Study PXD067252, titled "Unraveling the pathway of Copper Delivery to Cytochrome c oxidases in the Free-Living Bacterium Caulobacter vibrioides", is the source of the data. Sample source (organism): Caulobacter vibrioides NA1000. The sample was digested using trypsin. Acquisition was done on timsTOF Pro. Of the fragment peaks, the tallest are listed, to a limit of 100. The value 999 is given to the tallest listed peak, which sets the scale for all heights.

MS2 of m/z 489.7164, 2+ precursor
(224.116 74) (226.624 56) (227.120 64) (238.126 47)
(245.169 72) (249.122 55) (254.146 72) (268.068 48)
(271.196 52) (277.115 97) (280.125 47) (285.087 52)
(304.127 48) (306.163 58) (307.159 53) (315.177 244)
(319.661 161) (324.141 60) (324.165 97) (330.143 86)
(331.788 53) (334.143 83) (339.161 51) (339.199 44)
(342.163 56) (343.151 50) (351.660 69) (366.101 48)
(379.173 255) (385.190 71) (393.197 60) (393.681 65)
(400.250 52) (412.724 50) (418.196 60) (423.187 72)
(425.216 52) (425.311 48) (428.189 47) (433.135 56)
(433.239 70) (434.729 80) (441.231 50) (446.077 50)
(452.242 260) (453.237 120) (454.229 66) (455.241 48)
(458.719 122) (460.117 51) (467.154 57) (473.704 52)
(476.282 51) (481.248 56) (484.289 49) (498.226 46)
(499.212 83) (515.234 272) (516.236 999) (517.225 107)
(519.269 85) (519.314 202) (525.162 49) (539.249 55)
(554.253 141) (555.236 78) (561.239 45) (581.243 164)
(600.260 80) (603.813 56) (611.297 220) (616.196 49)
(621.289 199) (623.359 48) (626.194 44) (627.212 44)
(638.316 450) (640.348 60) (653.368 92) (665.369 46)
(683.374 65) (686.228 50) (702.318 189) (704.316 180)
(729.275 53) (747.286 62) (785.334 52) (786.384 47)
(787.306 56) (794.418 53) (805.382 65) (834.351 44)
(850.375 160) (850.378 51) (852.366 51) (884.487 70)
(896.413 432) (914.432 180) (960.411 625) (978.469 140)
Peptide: EFWHM[Oxidation]GR (good, 95%)
Calculated monoisotopic mass: 977.4178 Da
Explained intensity: 28%
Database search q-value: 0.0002
Observed mass: 977.418 Da
Residues the ladder does not order: E1-F2, G6-R7
Interpreted peaks: y3 (379.173), y4 (516.236), y5 (702.318), y5^2 (351.660), b2 (277.115), b4 (600.260), b5 (747.286), y3-CH4SO (315.177), y4-H2O (498.226), y4-NH3 (499.212), y5-CH4SO (638.316), y5-CH4SO^2 (319.661), y5-NH3^2 (343.151), b5-H2O (729.275), a2 (249.122)